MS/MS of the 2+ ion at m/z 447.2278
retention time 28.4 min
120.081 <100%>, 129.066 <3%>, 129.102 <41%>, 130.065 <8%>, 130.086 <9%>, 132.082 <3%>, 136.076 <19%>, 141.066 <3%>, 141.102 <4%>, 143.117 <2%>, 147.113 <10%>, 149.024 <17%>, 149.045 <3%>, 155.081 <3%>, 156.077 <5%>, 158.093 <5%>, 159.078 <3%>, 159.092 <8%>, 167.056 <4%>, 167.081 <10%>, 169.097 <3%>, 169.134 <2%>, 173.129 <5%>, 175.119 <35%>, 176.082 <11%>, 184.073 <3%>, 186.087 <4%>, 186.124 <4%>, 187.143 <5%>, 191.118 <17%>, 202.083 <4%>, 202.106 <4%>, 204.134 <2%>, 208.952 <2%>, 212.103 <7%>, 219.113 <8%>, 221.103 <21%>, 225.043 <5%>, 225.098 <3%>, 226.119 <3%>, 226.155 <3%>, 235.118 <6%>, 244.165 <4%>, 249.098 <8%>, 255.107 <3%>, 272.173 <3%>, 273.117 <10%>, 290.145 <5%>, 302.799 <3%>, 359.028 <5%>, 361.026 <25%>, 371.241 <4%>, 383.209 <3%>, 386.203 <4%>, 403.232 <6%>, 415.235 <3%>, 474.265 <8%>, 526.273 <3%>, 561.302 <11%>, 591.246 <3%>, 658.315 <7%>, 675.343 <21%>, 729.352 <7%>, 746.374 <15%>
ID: FANSAIDR
Match probability: 0.99
Modifications: none
Mass error: +0.9 ppm
Backbone bonds with an ion: 7 of 7
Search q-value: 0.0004
Measured neutral mass: 892.441 Da
Residues the ladder does not order: none
Matched peaks: 175.12 y1 | 290.15 y2 | 403.23 y3 | 474.27 y4 | 561.30 y5 | 675.34 y6 | 746.37 y7 | 219.11 b2 | 158.09 y1-NH3 | 273.12 y2-NH3 | 386.20 y3-NH3 | 658.32 y6-NH3 | 729.35 y7-NH3 | 191.12 a2 | 141.07 int. SA-H2O | 159.08 int. SA | 184.07 int. NS-H2O | 186.09 int. AN | 202.08 int. NS | 120.08 imm. F

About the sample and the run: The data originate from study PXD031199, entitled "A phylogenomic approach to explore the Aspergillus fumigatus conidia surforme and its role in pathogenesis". Sample details: material: conidial surface peptides (trypsin shaving); medium: potato dextrose agar. Protease for the digest: trypsin. The peptides were measured on Q Exactive HF.